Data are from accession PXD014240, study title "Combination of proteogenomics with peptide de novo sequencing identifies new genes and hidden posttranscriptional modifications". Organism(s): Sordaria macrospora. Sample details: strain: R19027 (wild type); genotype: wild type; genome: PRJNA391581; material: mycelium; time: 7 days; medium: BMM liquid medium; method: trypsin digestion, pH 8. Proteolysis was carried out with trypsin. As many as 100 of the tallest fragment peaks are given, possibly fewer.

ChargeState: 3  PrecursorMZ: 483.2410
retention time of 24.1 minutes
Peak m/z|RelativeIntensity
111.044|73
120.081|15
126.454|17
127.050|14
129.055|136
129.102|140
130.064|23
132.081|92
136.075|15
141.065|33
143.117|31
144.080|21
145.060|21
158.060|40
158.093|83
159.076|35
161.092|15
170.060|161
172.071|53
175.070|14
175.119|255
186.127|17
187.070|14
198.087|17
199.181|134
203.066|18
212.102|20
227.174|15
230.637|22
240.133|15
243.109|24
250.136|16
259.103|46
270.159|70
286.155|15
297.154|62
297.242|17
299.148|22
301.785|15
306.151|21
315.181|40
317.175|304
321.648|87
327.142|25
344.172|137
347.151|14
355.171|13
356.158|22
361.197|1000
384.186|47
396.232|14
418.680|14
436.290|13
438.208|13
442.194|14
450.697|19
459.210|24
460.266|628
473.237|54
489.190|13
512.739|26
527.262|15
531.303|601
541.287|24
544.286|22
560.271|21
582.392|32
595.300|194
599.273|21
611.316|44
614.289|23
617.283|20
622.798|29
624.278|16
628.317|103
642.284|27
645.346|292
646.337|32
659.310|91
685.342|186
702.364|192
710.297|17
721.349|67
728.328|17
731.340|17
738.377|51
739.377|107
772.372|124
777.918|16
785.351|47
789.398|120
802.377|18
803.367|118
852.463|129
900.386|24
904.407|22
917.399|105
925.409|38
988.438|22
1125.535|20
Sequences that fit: {"WKGTADSGNAVWR": "95%", "KWGTADSGNAVWR": "5%"}
Two adjacent residues could be the other way round.
Modifications: none
Molecular formula: C64H94N20O19
Monoisotopic mass: 1446.7004 Da
Error: +0.5 ppm
Bond coverage: 9 of 12
Protein match: CENP-V/GFA domain-containing protein (SMACR_06573, A0A8S8ZSD7)
Protein positions: 61-73
Species: Sordaria macrospora
Order not fixed by the main ion series: W1-K2, G3-A5
Fragment assignments, taking the likeliest candidate: int(SG-H2O) (127.050); int(GT-H2O) (141.065); int(SG) (145.060); b2++ (158.093); int(GT) (159.076); int(GN) (172.071); int(DS-CO) (175.070); y1 (175.119); int(AD) (187.070); int(DS) (203.066); y3++ (230.637); int(GNA) (243.109); int(SGN) (259.103); int(VW) (286.155); b2 (315.181); b6-NH3++ (321.648); y2-NH3 (344.172); b3-NH3 (355.171); y2 (361.197); b9-NH3++ (450.697); b9++ (459.210); y3 (460.266); b5-NH3 (527.262); y4 (531.303); b5 (544.286); y12-NH3++ (622.798); y5-NH3 (628.317); b6-NH3 (642.284); y5 (645.346); b6 (659.310); y6-NH3 (685.342); y6 (702.364); b7-H2O (728.328); y7-NH3 (772.372); b8-H2O (785.351); y7 (789.398); b8 (803.367); b9-NH3 (900.386); b9 (917.399); b10 (988.438)